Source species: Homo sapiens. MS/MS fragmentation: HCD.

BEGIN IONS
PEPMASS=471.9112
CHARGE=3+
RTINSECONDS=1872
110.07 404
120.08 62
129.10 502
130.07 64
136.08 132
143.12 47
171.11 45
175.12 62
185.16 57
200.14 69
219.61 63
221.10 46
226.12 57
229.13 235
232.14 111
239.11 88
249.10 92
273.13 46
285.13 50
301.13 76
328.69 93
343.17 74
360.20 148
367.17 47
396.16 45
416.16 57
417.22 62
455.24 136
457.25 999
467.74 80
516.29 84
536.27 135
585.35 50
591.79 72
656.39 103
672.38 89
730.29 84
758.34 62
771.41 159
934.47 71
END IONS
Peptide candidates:
1. LTQHYDAKPQGR, probability 0.99
Molecular formula: C61H96N20O19
Explained intensity: 67%
Cleavages seen: 9 of 11
Source protein: Angiogenin (ANG, P03950)
Organism: Homo sapiens
Order not fixed by the main ion series: L1-Q3
Assigned peaks: [(110.07, "imm H"), (136.08, "imm Y"), (175.12, "y1"), (200.14, "int AK"), (226.12, "int PQ"), (229.13, "y4 2+"), (232.14, "y2"), (273.13, "int HY-CO"), (301.13, "int HY"), (328.69, "y6 2+"), (343.17, "y3-NH3"), (360.20, "y3"), (367.17, "int TQH"), (416.16, "int HYD"), (457.25, "y4"), (467.74, "y8 2+"), (536.27, "y9 2+"), (585.35, "y5"), (591.79, "b10 2+"), (656.39, "y6"), (758.34, "b6"), (771.41, "y7"), (934.47, "y8")]